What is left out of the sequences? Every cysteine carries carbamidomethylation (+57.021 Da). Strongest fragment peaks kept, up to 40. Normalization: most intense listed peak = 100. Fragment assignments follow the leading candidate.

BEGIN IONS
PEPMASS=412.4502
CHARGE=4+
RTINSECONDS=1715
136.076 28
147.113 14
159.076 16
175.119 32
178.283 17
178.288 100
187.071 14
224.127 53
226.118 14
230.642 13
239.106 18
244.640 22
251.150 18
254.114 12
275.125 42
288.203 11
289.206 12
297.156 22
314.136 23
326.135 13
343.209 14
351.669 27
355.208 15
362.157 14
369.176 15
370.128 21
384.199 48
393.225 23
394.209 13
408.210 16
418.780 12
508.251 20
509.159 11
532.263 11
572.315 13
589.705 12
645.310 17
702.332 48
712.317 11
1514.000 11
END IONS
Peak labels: 175.119 y(1) +R | 393.225 y(3) +AF | 508.251 y(4) +D | 645.310 y(5) +H | 702.332 y(6) +G | 351.669 y(6)^2+ | 408.210 y(7)^2+ +I | 275.125 b(2) +HH | 362.157 b(3) +S | 532.263 b(5) +LG
Proposed peptide: HHSLGEGNIGHDAFR
How sure: 0.99
PTMs: none
Molecular formula: C70H103N25O22
Calculated mass: 1645.7710 Da
Error: +0.5 ppm
Matched intensity: 29%
Bond coverage: 9 of 14
From protein: Probable endonuclease 4 (nfo, P0A6C2)
Position in protein: 231-245
Taxon: Escherichia coli

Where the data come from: The specimen is from Escherichia coli. The study develops and validates false-discovery-rate estimation for protein-protein interactions identified by crosslinking mass spectrometry in E. coli. In this dataset, complexes affinity-purified from E. coli K12 strains with endogenously SPA-tagged RpoB, NusG or YacL were crosslinked with the photoactivatable crosslinker sulfo-SDA. Crosslinked peptides were separated by size exclusion and acquired per fraction in duplicate injections to map the binding site of YacL on RNA polymerase. Anti-FLAG pulldown with TEV elution; sulfo-SDA crosslinking (50-1000 µM) with UV stimulation at 365 nm; LysC/trypsin digestion; Superdex peptide SEC fractionation; nanoLC on 50 cm EASY-Spray C18; Orbitrap Fusion Lumos DDA with HCD; xiSEARCH. Enzyme: trypsin. The mass spectrometer used for acquisition was Orbitrap Fusion Lumos.